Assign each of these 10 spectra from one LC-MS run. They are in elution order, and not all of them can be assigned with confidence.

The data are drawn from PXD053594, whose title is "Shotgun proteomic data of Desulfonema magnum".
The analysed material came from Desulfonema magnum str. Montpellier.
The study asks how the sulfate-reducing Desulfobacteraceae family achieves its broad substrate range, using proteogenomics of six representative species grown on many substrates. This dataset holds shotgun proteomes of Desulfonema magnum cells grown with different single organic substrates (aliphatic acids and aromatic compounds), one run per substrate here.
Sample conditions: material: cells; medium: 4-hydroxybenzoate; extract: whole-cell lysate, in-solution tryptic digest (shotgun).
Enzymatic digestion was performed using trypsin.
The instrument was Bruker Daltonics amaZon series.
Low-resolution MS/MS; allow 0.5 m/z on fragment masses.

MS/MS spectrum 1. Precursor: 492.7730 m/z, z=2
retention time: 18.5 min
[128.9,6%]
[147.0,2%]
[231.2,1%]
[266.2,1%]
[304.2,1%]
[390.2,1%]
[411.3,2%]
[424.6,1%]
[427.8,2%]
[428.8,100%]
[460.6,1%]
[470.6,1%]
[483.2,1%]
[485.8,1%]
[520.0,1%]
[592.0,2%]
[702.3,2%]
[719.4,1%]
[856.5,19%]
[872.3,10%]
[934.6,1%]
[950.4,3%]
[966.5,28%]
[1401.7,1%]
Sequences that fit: {"KHQAMLEK": 0.80}
Fragment annotation: 128.9 = y1-H2O | 147.0 = y1 | 266.2 = b2 | 428.8 = y7++ | 702.3 = y6-NH3 | 856.5 = y7

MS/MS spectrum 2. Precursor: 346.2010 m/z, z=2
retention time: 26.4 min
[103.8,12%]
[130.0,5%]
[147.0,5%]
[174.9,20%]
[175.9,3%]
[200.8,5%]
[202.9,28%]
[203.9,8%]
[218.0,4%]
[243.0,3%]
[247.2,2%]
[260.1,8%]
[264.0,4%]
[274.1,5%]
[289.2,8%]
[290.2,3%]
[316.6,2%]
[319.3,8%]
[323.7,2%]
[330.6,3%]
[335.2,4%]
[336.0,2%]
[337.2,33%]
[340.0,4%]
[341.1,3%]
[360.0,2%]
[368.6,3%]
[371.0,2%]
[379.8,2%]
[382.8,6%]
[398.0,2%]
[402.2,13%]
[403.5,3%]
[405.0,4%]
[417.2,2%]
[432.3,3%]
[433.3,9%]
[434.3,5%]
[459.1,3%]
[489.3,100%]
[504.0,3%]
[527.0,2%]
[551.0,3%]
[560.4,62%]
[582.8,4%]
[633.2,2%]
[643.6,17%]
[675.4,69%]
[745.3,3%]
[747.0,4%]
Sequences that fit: {"MAGITAK": 0.95}
Molecular formula: C29H54N8O9S | Precursor error: +20.2 ppm | Protein match: propanoyl-CoA C-acyltransferase (dnm_055560, A0A975BR19) | Residues: 273-279 | Organism: Desulfonema magnum
Fragment annotation: 202.9 = b2 | 260.1 = b3 | 319.3 = y3 | 337.2 = prec-H2O++ | 432.3 = y4 | 489.3 = y5 | 560.4 = y6

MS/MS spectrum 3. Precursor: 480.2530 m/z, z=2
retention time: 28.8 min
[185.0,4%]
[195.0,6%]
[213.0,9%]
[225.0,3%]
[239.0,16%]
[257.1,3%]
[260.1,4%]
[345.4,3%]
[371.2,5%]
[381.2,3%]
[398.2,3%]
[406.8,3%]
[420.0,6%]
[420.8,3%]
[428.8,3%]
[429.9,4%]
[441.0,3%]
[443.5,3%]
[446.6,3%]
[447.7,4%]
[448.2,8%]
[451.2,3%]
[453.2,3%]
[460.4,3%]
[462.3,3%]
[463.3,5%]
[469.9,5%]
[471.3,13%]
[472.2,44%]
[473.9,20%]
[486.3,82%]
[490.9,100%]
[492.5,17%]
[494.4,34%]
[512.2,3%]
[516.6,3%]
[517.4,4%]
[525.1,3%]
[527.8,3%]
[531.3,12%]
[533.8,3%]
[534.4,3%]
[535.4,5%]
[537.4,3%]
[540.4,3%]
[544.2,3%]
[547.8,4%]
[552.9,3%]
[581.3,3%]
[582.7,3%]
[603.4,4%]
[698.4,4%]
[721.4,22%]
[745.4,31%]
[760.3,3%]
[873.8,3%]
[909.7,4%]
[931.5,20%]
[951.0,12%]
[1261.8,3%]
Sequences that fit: unassigned

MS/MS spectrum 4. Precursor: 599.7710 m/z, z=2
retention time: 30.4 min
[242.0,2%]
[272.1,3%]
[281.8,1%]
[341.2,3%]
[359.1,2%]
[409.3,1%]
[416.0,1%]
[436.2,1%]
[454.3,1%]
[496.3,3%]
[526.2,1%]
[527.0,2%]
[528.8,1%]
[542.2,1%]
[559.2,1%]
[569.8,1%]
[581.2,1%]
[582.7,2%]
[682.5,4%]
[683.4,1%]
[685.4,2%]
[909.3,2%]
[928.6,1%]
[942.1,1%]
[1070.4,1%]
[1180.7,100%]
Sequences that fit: {"EQC[+57.0215]VWSHPR": 0.90}
Molecular formula: C51H75N17O15S | Precursor error: -6.2 ppm | Protein match: Quinone interacting membrane bound oxidoreductase, subunit B (qmoB, A0A975BTP3) | Residues: 89-97 | Organism: Desulfonema magnum
Fragment annotation: 272.1 = y2 | 409.3 = y3 | 496.3 = y4 | 682.5 = y5 | 683.4 = y5 M+1 | 685.4 = b5-H2O

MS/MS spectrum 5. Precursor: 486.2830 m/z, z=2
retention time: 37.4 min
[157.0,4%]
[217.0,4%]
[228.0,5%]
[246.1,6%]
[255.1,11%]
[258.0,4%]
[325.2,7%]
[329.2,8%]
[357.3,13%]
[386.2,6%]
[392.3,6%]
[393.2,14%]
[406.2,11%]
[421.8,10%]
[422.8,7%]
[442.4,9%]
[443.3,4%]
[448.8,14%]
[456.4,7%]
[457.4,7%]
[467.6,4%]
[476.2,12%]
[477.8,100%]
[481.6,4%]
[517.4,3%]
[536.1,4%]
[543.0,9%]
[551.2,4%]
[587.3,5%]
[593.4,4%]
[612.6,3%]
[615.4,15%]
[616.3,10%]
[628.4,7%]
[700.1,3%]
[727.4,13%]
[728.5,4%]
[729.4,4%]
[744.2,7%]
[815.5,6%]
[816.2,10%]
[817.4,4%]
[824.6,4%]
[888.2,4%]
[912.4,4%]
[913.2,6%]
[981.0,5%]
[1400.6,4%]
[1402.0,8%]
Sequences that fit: {"RAEVMIPR": 0.95}
Molecular formula: C41H74N14O11S | Precursor error: +13.6 ppm | Protein match: Carbon monoxide dehydrogenase (cdhA1, A0A975BHE3) | Residues: 420-427 | Organism: Desulfonema magnum
Fragment annotation: 228.0 = b2 | 255.1 = y2-NH3 | 329.2 = a3 | 357.3 = b3 | 456.4 = b4 | 587.3 = b5 | 615.4 = y5 | 727.4 = y6-NH3 | 728.5 = y6-NH3 M+1 | 815.5 = y7

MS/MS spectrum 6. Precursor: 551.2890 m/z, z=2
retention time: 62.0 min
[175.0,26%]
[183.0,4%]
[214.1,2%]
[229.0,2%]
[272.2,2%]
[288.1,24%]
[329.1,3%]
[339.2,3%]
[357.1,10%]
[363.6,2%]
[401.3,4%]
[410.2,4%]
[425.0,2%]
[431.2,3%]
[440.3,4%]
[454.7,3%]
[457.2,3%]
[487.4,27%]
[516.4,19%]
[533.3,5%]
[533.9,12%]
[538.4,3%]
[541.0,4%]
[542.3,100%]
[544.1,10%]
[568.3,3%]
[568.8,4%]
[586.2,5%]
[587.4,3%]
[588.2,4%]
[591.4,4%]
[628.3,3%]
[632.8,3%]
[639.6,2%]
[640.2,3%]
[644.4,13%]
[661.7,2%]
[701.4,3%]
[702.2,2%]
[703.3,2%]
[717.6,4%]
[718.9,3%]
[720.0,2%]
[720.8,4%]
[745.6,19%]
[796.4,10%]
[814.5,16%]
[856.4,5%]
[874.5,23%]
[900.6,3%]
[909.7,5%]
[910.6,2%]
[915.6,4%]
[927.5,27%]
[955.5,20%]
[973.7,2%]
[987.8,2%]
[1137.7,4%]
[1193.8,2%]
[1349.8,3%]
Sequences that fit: {"GAVETQDLIR": 0.99}
Molecular formula: C46H80N14O17 | Precursor error: -17.4 ppm | Protein match: Tungsten-containing aldehyde:ferredoxin oxidoreductase (bamB, A0A975BT57) | Residues: 142-151 | Organism: Desulfonema magnum
Fragment annotation: 175.0 = y1 | 288.1 = y2 | 329.1 = a4 | 339.2 = b4-H2O | 357.1 = b4 | 401.3 = y3 | 440.3 = b5-H2O | 487.4 = y8++ | 516.4 = y4 | 542.3 = prec-H2O++ | 568.3 = b6-H2O | 586.2 = b6 | 644.4 = y5 | 701.4 = b7 | 745.6 = y6 | 796.4 = b8-H2O | 814.5 = b8 | 856.4 = y7-H2O | 874.5 = y7 | 927.5 = b9 | 955.5 = y8-H2O | 973.7 = y8

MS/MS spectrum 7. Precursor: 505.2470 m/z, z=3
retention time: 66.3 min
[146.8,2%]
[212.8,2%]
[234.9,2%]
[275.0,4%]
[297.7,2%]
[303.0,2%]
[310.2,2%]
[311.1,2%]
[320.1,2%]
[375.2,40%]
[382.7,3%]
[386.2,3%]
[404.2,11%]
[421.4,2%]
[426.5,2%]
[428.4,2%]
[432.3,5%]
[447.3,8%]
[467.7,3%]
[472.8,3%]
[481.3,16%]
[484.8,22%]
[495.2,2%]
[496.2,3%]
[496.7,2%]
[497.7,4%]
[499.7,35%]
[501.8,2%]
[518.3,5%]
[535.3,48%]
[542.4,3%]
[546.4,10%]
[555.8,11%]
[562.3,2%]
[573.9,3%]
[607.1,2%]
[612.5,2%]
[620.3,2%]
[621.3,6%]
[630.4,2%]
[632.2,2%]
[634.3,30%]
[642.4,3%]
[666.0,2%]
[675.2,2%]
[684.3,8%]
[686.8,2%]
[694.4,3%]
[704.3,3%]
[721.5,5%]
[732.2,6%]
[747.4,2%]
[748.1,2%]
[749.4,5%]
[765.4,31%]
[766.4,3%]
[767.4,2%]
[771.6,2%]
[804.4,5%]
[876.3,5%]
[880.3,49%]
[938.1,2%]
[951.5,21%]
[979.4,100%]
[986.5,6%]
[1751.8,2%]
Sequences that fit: {"FC[+57.0215]SEKLDETEKK": 0.70}
Fragment annotation: 275.0 = y2 | 375.2 = y6++ | 386.2 = y3-H2O | 404.2 = y3 | 555.8 = b9++ | 620.3 = b10++ | 634.3 = y5 | 684.3 = b11++ or y11++ | 749.4 = y6 | 765.4 = b6 | 766.4 = b6 M+1 | 880.3 = b7

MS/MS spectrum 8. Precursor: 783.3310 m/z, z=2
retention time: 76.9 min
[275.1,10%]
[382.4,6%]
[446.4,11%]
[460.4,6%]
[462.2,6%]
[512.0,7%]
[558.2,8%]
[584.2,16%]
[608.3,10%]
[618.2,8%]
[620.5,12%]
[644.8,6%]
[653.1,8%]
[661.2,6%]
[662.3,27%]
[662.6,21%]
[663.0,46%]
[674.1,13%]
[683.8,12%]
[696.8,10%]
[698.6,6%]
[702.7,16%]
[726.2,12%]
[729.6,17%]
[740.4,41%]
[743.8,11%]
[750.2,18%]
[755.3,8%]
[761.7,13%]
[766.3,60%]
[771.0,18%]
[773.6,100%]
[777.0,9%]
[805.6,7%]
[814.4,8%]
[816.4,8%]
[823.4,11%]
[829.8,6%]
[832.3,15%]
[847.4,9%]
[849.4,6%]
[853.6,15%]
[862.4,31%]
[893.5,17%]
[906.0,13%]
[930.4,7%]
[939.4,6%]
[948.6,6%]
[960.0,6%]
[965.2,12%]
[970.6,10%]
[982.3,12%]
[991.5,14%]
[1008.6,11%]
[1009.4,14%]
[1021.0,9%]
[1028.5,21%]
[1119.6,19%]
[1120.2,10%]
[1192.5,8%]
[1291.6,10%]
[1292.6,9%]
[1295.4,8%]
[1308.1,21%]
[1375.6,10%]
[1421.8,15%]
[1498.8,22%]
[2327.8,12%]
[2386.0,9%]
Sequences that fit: {"LMEALDDC[+57.0215]EDVQK": 0.80}
Fragment annotation: 275.1 = y2 | 558.2 = b5 | 618.2 = y5 | 661.2 = y11++ | 893.5 = y7 | 930.4 = b8-H2O | 948.6 = b8 | 991.5 = y8-NH3 | 1008.6 = y8 | 1291.6 = b11 | 1292.6 = b11 M+1

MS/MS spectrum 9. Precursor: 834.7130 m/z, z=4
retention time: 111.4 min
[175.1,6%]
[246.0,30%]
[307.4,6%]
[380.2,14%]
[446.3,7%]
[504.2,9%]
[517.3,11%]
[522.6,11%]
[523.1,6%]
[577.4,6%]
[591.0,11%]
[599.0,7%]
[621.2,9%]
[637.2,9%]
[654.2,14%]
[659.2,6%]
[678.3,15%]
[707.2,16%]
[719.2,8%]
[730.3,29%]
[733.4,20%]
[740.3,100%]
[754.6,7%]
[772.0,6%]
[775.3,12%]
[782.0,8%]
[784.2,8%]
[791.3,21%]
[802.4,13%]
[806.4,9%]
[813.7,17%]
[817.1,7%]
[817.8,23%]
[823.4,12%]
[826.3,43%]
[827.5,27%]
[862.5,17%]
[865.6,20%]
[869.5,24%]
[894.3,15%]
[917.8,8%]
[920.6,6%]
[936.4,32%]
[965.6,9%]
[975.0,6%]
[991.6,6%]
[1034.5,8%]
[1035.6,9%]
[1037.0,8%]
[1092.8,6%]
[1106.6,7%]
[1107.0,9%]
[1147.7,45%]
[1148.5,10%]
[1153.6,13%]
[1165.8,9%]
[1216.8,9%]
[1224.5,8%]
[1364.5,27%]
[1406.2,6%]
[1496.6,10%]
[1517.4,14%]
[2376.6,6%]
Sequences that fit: {"TDGTFHLTSKDIAANLTLDAPNLAAGLTPLGVK": 0.90}
Molecular formula: C148H243N39O48 | Precursor error: +13.7 ppm | Protein match: Translocation and assembly module TamB domain-containing protein (dnm_018810, A0A975BIC8) | Residues: 491-523 | Organism: Desulfonema magnum
Fragment annotation: 246.0 = a3 or y2 | 504.2 = b5-H2O | 577.4 = y12++ | 659.2 = b6 | 719.2 = y15++ | 730.3 = b14++ | 775.3 = y16++ | 817.1 = y17-H2O++ | 826.3 = y17++ | 894.3 = b17++ | 975.0 = y20++ | 1034.5 = b20-H2O++ | 1153.6 = y12 | 1517.4 = b30++

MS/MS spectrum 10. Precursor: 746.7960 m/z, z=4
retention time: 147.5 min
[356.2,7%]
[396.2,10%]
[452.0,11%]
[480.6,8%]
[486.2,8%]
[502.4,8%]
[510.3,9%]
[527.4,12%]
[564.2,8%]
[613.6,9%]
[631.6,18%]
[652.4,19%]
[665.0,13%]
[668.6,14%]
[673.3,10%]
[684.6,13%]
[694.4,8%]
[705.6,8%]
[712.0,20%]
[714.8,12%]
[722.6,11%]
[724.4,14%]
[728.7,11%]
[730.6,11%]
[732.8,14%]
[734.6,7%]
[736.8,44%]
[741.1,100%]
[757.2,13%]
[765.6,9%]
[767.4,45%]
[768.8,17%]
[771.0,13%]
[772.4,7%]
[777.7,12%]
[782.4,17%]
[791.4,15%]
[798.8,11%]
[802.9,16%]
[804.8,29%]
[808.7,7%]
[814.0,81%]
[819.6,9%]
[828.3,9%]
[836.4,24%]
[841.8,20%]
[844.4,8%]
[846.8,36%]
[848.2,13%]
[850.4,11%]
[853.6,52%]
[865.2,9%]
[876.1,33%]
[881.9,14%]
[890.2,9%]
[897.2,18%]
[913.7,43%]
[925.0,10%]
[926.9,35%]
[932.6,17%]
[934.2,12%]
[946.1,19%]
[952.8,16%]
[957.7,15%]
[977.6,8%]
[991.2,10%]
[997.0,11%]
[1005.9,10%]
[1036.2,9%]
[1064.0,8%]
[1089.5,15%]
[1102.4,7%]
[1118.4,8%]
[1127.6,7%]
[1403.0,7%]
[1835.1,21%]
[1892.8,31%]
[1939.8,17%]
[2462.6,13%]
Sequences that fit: none found